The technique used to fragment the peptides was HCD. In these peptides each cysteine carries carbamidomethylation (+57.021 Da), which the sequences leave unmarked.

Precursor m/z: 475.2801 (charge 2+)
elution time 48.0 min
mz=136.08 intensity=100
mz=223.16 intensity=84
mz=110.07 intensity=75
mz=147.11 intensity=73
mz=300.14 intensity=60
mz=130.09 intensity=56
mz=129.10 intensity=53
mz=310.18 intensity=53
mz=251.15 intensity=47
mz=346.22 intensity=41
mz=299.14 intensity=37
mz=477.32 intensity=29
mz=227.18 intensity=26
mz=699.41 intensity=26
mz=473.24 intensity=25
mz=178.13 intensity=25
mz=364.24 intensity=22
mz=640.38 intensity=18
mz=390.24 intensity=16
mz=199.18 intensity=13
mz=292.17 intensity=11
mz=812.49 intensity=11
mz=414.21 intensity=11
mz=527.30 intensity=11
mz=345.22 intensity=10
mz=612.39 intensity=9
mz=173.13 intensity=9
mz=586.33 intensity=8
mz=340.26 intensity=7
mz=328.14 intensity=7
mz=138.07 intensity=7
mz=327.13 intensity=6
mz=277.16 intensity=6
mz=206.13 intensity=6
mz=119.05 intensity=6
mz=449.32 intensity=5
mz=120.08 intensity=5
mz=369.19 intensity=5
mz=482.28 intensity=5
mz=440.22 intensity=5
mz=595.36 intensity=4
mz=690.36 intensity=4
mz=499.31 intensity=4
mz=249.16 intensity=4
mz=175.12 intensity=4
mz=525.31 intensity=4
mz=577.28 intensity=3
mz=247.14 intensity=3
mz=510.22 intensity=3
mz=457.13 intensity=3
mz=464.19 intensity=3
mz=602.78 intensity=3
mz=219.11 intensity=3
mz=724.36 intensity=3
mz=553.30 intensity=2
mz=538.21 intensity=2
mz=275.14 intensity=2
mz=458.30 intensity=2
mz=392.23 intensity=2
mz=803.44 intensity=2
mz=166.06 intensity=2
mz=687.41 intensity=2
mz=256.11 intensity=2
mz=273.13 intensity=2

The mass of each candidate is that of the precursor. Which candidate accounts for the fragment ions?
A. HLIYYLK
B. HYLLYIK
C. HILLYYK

Pick C, HILLYYK.

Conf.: 0.99
Annotation:
110.07	immonium H
129.10	y1-H2O
130.09	y1-NH3
136.08	immonium Y
147.11	y1
199.18	int. IL-CO
223.16	a2
227.18	int. IL
249.16	int. LY-CO
251.15	b2
277.16	int. LY
292.17	y2-H2O
299.14	int. YY-CO
310.18	y2
327.13	int. YY
340.26	int. ILL
346.22	b3-H2O
364.24	b3
390.24	int. LLY
440.22	int. LYY
449.32	a4
473.24	y3
477.32	b4
553.30	int. LLYY
586.33	y4
612.39	a5
640.38	b5
699.41	y5
803.44	b6
812.49	y6